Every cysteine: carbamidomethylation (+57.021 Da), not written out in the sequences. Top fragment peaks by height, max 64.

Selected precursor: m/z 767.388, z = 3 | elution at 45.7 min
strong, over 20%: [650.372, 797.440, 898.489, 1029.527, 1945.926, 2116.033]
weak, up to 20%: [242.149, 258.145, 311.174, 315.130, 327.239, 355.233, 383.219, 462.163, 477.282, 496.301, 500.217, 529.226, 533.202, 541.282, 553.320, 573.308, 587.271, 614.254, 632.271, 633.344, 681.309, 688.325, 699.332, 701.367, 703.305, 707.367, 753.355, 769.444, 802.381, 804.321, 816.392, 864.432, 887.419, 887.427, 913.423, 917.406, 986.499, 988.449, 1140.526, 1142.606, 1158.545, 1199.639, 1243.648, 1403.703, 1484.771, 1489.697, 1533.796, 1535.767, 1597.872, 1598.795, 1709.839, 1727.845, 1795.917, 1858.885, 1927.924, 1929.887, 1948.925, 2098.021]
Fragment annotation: 242.149 -> b3 | 258.145 -> internal GIS | 315.130 -> internal QDA | 327.239 -> a4 | 355.233 -> b4 | 383.219 -> y3 | 462.163 -> internal SMQD | 496.301 -> y4 | 553.320 -> y5 | 573.308 -> b6 | 633.344 -> y6-NH3 | 650.372 -> y6 | 701.367 -> b7 | 707.367 -> y13++ | 797.440 -> y7 | 816.392 -> b8 | 864.432 -> y16++ | 887.427 -> b9 | 898.489 -> y8 | 986.499 -> b10 | 1029.527 -> y9 | 1140.526 -> b12-H2O | 1142.606 -> y10 | 1158.545 -> b12 | 1199.639 -> y11 | 1484.771 -> y14 | 1709.839 -> y16-H2O | 1727.845 -> y16 | 1858.885 -> y17 | 1927.924 -> y18-H2O | 1945.926 -> y18 | 2098.021 -> y20-H2O | 2116.033 -> y20
Top hit: AIGISMQDAVDGLMTFPGLAHR, probability 0.99
Elemental formula: C100H162N28O30S2; Monoisotopic mass: 2299.1453 Da; Share of listed intensity explained: 76%; Protein: UDP-N-acetylmuramoylalanine--D-glutamate ligase (murD, B8H096); Taxon: Caulobacter vibrioides; Measured neutral mass: 2299.142 Da; Order not shown by the fragments: A1-I2, A20-R22

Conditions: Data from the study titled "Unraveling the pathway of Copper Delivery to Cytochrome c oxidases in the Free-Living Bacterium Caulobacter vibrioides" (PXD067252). The origin of the sample is Caulobacter vibrioides NA1000. Peptides were produced with trypsin as the protease. MS used: timsTOF Pro.